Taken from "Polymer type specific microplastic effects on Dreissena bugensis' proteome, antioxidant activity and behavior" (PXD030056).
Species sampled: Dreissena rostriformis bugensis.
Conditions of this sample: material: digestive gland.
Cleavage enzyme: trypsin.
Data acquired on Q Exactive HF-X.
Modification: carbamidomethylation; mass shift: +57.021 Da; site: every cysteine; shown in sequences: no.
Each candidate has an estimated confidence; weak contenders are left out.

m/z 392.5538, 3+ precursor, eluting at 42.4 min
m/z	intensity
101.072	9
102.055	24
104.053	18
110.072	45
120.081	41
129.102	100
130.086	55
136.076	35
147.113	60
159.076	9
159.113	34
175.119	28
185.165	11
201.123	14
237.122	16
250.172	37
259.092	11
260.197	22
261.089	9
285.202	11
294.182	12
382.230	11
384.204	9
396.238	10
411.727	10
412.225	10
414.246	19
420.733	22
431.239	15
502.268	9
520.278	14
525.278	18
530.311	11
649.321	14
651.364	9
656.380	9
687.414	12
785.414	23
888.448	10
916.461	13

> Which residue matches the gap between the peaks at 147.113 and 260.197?
With a residue mass of 113.084, leucine or isoleucine (L/I) matches the gap of 113.084.

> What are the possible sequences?
RKELEEMLK
Estimated confidence: confident

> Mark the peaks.
102.055 -> E immonium, 104.053 -> M immonium, 129.102 -> y1-H2O, 130.086 -> y1-NH3, 147.113 -> y1, 260.197 -> y2, 285.202 -> b2, 384.204 -> b6-H2O++, 396.238 -> b3-H2O, 414.246 -> b3, 502.268 -> y4-H2O, 520.278 -> y4, 649.321 -> y5, 656.380 -> b5, 785.414 -> b6, 916.461 -> b7

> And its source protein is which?
FERM domain-containing protein (DPMN_055454, A0A9D4CQT9, Dreissena polymorpha), residues 337 to 345.

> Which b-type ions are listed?
b2, b3, b5, b6 and b7.

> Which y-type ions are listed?
y1, y2, y4 and y5.

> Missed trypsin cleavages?
Missed sites: 2, after R1 and K2.